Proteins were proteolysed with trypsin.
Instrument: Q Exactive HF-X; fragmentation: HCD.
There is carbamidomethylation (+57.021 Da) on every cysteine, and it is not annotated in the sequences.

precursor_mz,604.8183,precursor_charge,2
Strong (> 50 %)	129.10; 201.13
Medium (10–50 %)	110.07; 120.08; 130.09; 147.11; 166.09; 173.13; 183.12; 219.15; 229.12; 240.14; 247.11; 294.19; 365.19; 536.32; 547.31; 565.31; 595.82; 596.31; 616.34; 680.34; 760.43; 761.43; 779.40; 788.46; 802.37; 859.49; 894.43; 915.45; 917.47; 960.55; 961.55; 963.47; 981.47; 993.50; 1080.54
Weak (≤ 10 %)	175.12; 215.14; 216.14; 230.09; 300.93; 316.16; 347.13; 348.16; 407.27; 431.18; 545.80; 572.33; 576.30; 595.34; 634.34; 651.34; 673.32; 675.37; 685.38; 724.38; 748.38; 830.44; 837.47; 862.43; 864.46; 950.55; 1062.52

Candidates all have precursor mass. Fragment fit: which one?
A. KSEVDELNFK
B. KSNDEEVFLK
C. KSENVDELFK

Option: C; peptide: KSENVDELFK.

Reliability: 99%
Annotated peaks:
immonium F	120.08
y1-H2O	129.10
y1-NH3	130.09
y1	147.11
b2	216.14
y2	294.19
y3	407.27
y4	536.32
prec-NH3²⁺	596.31
y5	651.34
b6	673.32
b7	802.37
y7	864.46
b8	915.45
y8	993.50
b9	1062.52
y9	1080.54
Further peaks fit a co-eluting peptide: DLSDVDSIM[+15.9949]AK, 2+, precursor 605.30. Ions: b2 229.12, b3 316.16, y3 365.19, b4 431.18, y5 565.31, y6 680.34, y7 779.40, y8 894.43, y9 981.47